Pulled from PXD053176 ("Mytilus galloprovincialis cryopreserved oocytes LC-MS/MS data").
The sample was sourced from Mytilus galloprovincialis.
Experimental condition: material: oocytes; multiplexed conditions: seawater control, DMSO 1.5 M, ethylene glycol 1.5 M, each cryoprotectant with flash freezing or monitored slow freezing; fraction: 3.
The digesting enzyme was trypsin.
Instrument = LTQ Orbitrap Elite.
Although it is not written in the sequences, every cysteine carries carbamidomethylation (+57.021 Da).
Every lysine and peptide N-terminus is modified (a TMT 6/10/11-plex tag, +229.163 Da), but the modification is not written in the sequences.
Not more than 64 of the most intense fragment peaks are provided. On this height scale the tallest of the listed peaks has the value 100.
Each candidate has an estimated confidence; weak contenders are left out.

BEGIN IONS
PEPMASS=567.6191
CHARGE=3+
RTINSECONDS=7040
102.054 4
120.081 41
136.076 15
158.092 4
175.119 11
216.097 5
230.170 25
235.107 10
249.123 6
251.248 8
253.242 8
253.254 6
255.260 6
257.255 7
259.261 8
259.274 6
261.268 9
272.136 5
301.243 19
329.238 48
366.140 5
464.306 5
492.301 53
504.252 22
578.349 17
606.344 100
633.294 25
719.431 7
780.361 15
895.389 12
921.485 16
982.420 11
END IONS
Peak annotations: y1 = 175.119 | y4 = 504.252 | y5 = 633.294 | y6 = 780.361 | y7 = 895.389 | y8 = 982.420 | b1 = 329.238 | b2 = 492.301 | b3 = 606.344 | b4 = 719.431 | b6 = 921.485 | y1-17 = 158.092 | y2-17 = 272.136 | a1 = 301.243 | a2 = 464.306 | a3 = 578.349 | SQ internal = 216.097 | immonium E = 102.054 | immonium F = 120.081 | immonium Y = 136.076 | tag ion = 230.170
First choice: VYNISDFESQNR (confident)
Calculated mass: 1699.8369 Da
Measured neutral mass: 1699.835 Da
Stretches of unproven order: S9-N11